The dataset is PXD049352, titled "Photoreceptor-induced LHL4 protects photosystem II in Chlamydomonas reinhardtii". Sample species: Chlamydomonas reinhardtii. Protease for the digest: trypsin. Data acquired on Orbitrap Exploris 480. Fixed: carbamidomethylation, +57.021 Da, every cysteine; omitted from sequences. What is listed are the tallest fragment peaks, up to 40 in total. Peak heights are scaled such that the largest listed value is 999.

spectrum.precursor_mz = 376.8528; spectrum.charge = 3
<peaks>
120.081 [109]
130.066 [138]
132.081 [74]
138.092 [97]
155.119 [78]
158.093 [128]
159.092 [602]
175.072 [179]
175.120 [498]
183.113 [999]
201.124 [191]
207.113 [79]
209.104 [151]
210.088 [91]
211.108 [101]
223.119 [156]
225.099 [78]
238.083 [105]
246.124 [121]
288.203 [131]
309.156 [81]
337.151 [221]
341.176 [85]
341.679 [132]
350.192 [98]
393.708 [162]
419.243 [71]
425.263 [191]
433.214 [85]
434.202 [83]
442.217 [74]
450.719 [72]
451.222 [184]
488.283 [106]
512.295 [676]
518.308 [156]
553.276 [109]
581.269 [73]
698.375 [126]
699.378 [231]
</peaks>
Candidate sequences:
#1 EVDSWSHLR (prob. 99%)
PTMs: none | Molecular formula: C49H73N15O16 | Precursor mass error: +0.5 ppm | Intensity explained: 39% | Bond coverage: 6 of 8 | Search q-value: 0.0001 | From protein: Amine oxidase domain-containing protein (CHLRE_12g560900v5, A0A2K3D5G7) | Position in protein: 403-411 | Organism: Chlamydomonas reinhardtii
Peak identities:
<peaks>
120.081 [109] ?
130.066 [138] ?
132.081 [74] ?
138.092 [97] ?
155.119 [78] ?
158.093 [128] y1-NH3+
159.092 [602] immonium W
175.072 [179] ?
175.120 [498] y1+
183.113 [999] ?
201.124 [191] a2+
207.113 [79] ?
209.104 [151] ?
210.088 [91] ?
211.108 [101] b2-H2O+
223.119 [156] ?
225.099 [78] ?
238.083 [105] ?
246.124 [121] ?
288.203 [131] y2+
309.156 [81] ?
337.151 [221] ?
341.176 [85] y5-NH3++
341.679 [132] ?
350.192 [98] ?
393.708 [162] ?
419.243 [71] ?
425.263 [191] y3+
433.214 [85] ?
434.202 [83] ?
442.217 [74] ?
450.719 [72] y7++
451.222 [184] ?
488.283 [106] ?
512.295 [676] y4+
518.308 [156] ?
553.276 [109] ?
581.269 [73] ?
698.375 [126] y5+
699.378 [231] ?
</peaks>